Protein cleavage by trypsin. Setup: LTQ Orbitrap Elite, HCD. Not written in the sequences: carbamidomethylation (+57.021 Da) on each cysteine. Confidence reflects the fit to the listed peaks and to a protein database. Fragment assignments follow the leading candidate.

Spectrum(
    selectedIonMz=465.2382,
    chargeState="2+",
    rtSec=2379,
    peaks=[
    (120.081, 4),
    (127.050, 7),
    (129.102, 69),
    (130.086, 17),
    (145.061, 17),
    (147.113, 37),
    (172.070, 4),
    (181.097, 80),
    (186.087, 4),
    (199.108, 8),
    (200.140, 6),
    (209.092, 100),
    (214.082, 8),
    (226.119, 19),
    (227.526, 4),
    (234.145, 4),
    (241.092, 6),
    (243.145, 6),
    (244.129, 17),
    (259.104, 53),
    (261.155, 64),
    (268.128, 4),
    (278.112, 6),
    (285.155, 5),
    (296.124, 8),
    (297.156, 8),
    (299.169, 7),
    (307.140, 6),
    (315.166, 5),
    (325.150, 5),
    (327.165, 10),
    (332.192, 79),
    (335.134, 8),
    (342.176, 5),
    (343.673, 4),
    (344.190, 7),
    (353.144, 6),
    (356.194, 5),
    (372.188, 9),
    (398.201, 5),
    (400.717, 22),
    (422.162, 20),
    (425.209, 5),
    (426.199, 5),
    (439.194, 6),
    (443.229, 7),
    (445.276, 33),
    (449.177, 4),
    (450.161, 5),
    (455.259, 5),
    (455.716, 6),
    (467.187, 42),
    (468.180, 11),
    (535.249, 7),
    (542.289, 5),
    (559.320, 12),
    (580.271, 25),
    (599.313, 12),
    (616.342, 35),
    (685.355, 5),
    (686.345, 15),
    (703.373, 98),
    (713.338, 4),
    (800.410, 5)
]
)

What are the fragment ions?
  127.05 int(SG-H2O)
  129.10 y1-H2O
  130.09 y1-NH3
  145.06 int(SG)
  147.11 y1
  172.07 int(GN)
  186.09 int(AN)
  199.11 a2
  209.09 b2-H2O
  241.09 int(SGN-H2O)
  243.15 y2-H2O
  244.13 y2-NH3
  259.10 int(SGN)
  261.16 y2
  285.16 int(GNI)
  296.12 b3-H2O
  299.17 int(NIA)
  315.17 y3-NH3
  332.19 y3
  343.67 y7-NH3++
  353.14 b4-H2O
  356.19 int(GNIA)
  372.19 int(SGNI)
  400.72 y8++
  445.28 y4
  467.19 b5-H2O
  542.29 y5-NH3
  559.32 y5
  580.27 b6-H2O
  599.31 y6-NH3
  616.34 y6
  685.36 y7-H2O
  686.35 y7-NH3
  703.37 y7

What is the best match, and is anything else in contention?
EPSGNIANK
ID confidence: confident

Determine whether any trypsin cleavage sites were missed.
None.

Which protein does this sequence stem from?
Filamin-A (FLNA, P21333), residues 392 to 400.

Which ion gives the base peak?
The peak at m/z 209.092 belongs to b2-H2O, i.e. the first 2 residues (EP), charge 1+ after loss of water.